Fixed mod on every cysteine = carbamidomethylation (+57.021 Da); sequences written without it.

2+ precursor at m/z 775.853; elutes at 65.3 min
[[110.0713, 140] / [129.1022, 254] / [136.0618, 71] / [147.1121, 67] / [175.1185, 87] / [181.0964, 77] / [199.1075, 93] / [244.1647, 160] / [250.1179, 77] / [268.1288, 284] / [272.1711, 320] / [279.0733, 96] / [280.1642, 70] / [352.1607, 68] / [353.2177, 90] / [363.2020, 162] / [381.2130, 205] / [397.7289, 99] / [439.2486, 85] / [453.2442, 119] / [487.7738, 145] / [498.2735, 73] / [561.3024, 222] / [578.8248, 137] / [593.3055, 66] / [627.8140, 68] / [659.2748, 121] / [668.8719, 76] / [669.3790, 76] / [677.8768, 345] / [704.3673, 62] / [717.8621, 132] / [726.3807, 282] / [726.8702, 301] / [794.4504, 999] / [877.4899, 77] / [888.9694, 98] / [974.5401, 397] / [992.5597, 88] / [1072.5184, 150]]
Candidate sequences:
#1 TPS(ph)LPT(ph)PPAREPK [90%]
#2 T(ph)PSLPT(ph)PPAREPK [10%]
Too few site-determining ions to place the modification firmly.
Molecular formula: C62H105N17O25P2
Monoisotopic mass: 1549.6943 Da
Share of listed intensity explained: 57%
Stretches of unproven order: T1-P2, P5-T6, P7-E11
Peak identities, assuming the first:
* 129.1022 = y1-H2O
* 147.1121 = y1
* 181.0964 = b2-H2O
* 199.1075 = b2
* 244.1647 = y2
* 268.1288 = b3-H3PO4
* 279.0733 = int. PT(ph)
* 381.2130 = b4-H3PO4
* 397.7289 = y7^2+
* 439.2486 = y8-H3PO4^2+
* 487.7738 = y9-H3PO4^2+
* 593.3055 = y10^2+
* 627.8140 = y11-H3PO4^2+
* 659.2748 = b6-H3PO4
* 726.8702 = precursor-H3PO4^2+
* 794.4504 = y7
* 877.4899 = y8-H3PO4
* 974.5401 = y9-H3PO4
* 1072.5184 = y9

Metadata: Species in the dataset: Macaca mulatta and Rattus norvegicus. Digestion of the proteins employed trypsin. Measurements were performed with Q Exactive as the instrument.